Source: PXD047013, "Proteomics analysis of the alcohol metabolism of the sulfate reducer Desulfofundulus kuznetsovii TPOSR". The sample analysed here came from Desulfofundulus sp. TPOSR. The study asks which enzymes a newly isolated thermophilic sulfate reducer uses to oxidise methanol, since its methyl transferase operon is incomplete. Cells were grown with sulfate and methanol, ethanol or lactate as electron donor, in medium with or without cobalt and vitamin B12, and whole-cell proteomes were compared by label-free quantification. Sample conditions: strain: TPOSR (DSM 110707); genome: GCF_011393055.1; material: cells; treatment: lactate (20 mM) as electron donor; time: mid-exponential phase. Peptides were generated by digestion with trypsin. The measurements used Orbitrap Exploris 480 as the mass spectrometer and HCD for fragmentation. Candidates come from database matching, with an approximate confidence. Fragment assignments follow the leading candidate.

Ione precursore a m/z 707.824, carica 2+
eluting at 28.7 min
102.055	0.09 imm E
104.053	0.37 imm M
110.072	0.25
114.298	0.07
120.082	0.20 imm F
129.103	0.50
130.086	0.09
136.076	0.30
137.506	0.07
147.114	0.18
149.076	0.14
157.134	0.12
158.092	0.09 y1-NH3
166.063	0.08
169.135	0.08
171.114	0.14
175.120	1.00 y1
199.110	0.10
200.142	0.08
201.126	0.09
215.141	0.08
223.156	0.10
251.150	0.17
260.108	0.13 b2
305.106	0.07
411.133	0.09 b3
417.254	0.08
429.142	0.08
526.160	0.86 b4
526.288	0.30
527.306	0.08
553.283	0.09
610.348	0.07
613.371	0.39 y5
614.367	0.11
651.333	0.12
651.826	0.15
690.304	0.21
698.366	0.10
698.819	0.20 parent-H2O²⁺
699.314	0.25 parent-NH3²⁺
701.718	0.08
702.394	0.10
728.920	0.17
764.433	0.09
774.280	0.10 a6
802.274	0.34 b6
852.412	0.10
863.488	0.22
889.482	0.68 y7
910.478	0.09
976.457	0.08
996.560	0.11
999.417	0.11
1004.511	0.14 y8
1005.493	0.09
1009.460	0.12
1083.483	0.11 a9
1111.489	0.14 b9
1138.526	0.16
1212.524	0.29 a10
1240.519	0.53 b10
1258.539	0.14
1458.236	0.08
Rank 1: MQEDFEPVLER plus a sodium ion in place of a proton (+21.982 Da), site not determined
Conf.: 90%
Next best: nothing close
Precursor neutral mass: 1413.633 Da